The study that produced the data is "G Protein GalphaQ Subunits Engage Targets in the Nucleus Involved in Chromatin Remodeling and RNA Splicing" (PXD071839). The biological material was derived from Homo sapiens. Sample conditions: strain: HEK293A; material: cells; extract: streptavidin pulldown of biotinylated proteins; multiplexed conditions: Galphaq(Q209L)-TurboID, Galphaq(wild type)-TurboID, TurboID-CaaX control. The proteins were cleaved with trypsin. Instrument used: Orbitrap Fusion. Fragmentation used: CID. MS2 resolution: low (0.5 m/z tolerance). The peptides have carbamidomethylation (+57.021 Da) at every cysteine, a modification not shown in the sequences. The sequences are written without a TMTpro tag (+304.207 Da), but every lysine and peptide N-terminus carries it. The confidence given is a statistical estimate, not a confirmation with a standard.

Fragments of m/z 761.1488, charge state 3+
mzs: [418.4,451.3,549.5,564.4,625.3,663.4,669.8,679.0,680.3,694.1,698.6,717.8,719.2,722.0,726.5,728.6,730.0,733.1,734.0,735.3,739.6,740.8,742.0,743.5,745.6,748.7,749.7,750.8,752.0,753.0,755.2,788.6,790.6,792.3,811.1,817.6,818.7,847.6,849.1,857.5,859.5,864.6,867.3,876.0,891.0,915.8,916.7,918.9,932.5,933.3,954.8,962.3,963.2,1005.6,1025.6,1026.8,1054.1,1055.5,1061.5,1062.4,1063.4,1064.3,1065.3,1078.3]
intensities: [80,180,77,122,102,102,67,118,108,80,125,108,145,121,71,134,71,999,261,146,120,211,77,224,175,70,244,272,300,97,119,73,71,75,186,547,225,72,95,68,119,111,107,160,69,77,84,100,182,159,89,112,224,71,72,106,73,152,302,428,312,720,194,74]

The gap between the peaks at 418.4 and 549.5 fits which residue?
That is a gap of 131.1, so it matches methionine (M) (residue mass 131.0).

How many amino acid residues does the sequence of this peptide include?
Peptide length = 13 residues.

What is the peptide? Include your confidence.
IMIANANKPGVLK (very high)

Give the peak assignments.
451.3: y1 +K | 564.4: y2 +L | 663.4: y3 +V | 817.6: y5 +PG | 625.3: y6^2+ +K | 717.8: y8^2+ +AN | 867.3: y11^2+ +IAN | 932.5: y12^2+ +M | 418.4: b1 +I | 549.5: b2 +M | 847.6: b5 +IAN | 733.1: b8^2+ +ANK | 859.5: b11^2+ +PGV | 755.2: p-H2O^3+ | 818.7: y5 M+1

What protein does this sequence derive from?
Calmegin (CLGN, O14967), residues 448 to 460.

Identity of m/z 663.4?
mz=663.4; ion=y3; description=the last 3 residues (VLK), charge 1+